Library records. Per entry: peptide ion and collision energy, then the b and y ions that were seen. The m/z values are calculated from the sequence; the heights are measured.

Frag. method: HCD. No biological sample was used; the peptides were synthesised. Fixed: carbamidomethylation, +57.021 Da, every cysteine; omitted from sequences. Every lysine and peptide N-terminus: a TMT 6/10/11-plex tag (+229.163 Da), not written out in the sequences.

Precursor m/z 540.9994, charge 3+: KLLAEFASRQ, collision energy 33
147.076 / 241 y1; 294.218 / 373 b1^2; 303.178 / 33 y2; 304.661 / 22 y5^2
350.760 / 713 b2^2; 390.210 / 55 y3; 407.302 / 999 b3^2; 442.820 / 472 b4^2
461.247 / 154 y4; 507.342 / 966 b5^2; 580.876 / 581 b6^2; 587.428 / 44 b1
608.315 / 351 y5; 616.394 / 560 b7^2; 659.910 / 263 b8^2; 700.512 / 33 b2
737.358 / 198 y6; 808.395 / 406 y7; 921.479 / 154 y8; 1013.676 / 22 b5
1034.563 / 88 y9

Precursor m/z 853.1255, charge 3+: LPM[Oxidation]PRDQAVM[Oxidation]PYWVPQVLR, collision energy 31
175.119 / 304 y1; 343.254 / 999 b1; 478.265 / 261 b6^2; 577.813 / 43 b8^2
579.327 / 130 y9^2; 587.342 / 87 b3; 612.383 / 434 y5; 627.347 / 130 b9^2
652.845 / 43 y10^2; 700.865 / 261 b10^2; 711.451 / 174 y6; 830.923 / 87 b12^2
897.531 / 217 y7; 923.963 / 130 b13^2; 973.497 / 217 b14^2; 986.017 / 87 y16^2
1060.594 / 87 y8; 1108.061 / 521 y18^2; 1157.647 / 608 y9; 1192.129 / 43 b18^2
1253.687 / 43 b9; 1304.682 / 87 y10; 1602.846 / 43 y13

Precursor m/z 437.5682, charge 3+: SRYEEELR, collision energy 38
175.119 / 809 y1; 237.155 / 310 b2^2; 288.203 / 549 y2; 317.202 / 90 b1
318.687 / 30 b3^2; 383.208 / 260 b4^2; 417.246 / 370 y3; 419.701 / 10 y6^2
447.730 / 509 b5^2; 473.303 / 10 b2; 497.751 / 70 y7^2; 512.251 / 999 b6^2
546.288 / 549 y4; 568.793 / 210 b7^2; 675.331 / 240 y5; 838.394 / 190 y6
894.452 / 20 b5; 1023.494 / 40 b6

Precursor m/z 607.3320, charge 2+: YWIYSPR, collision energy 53
175.119 / 348 y1; 272.172 / 666 y2; 359.204 / 45 y3; 393.234 / 999 b1
522.267 / 45 y4; 579.313 / 439 b2; 635.351 / 15 y5; 692.397 / 76 b3

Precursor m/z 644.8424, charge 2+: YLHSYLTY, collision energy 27
182.081 / 60 y1; 283.129 / 330 y2; 365.708 / 450 b4^2; 396.213 / 60 y3
447.240 / 999 b5^2; 503.782 / 919 b6^2; 506.318 / 80 b2; 554.305 / 509 b7^2
643.377 / 200 b3; 730.409 / 160 b4; 893.472 / 180 b5; 1006.556 / 150 b6